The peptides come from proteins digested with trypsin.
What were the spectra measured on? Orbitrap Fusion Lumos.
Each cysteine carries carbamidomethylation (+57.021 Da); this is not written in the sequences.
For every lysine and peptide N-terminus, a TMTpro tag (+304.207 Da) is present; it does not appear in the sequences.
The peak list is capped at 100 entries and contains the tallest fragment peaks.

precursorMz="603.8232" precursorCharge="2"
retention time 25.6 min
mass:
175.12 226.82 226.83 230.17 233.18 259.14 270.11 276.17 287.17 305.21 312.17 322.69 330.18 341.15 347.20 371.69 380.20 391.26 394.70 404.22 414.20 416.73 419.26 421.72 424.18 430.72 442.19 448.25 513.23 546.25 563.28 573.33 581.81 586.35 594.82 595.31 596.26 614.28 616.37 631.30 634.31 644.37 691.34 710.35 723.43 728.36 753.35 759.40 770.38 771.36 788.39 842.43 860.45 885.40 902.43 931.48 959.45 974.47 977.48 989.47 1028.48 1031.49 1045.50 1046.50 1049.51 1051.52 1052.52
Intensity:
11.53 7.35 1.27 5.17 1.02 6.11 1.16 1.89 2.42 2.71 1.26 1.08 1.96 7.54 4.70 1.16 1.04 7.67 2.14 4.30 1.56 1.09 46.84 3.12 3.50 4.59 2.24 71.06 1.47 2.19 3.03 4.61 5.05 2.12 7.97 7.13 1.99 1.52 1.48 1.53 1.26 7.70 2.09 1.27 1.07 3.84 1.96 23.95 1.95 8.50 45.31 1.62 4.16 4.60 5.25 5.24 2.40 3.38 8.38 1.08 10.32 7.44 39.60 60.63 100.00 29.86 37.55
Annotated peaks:
| m/z | ion |
|---|---|
| 175.12 | y1 |
| 259.14 | y2-NH3 |
| 276.17 | y2 |
| 305.21 | tag ion |
| 330.18 | y3-NH3 |
| 341.15 | int PGAD |
| 347.20 | y3 |
| 391.26 | a1 |
| 394.70 | y8++ |
| 419.26 | b1 |
| 442.19 | int PGADT |
| 448.25 | y4 |
| 513.23 | int PGADTA |
| 546.25 | y5-NH3 |
| 563.28 | y5 |
| 573.33 | b3 |
| 594.82 | p-H2O++ |
| 595.31 | p-NH3++ |
| 616.37 | a4 |
| 634.31 | y6 |
| 644.37 | b4 |
| 691.34 | y7 |
| 759.40 | b5 |
| 770.38 | y8-H2O |
| 771.36 | y8-NH3 |
| 788.39 | y8 |
| 842.43 | b6-H2O |
| 860.45 | b6 |
| 931.48 | b7 |
Shortlist:
* NPGADTATR (prob. 0.99)
Error: -0.5 ppm
Share of listed intensity explained: 44%
Cleavages seen: 8 of 8
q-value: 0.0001
Observed mass: 1205.632 Da